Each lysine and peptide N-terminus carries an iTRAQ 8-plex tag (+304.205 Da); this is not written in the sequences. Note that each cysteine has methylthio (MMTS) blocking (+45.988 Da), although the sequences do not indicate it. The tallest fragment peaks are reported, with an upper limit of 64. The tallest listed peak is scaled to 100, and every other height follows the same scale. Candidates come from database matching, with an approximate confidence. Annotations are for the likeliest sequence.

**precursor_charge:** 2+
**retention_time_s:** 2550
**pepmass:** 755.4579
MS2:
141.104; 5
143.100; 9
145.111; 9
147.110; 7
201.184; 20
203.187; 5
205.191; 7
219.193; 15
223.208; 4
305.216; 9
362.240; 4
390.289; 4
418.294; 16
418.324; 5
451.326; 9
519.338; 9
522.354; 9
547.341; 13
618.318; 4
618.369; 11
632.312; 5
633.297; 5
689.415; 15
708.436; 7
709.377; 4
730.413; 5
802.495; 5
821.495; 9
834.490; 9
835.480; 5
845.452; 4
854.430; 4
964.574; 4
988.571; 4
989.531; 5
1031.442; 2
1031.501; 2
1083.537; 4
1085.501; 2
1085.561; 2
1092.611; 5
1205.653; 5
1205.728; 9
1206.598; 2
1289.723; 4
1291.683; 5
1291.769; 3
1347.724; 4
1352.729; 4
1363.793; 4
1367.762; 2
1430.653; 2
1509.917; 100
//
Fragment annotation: b1 at 418.294 | y1 at 451.326 | a2 at 519.338 | y2 at 522.354 | b2 at 547.341 | b3 at 618.369 | b4 at 689.415 | b5 at 802.495 | y5 at 821.495 | b7 at 988.571 | y8 at 1092.611
First choice: LEAALGEAK
Match probability: 99%
Elemental formula: C53[13C]14H116N16[15N]2O20
Monoisotopic mass: 1508.9024 Da
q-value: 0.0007
Residues the ladder does not order: G6-E7

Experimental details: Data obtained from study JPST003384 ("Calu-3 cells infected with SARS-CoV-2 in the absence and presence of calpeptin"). The specimen is from Homo sapiens. Sample details: strain: Calu-3; material: cells. Digestion: trypsin. The instrument in this experiment was TripleTOF 5600.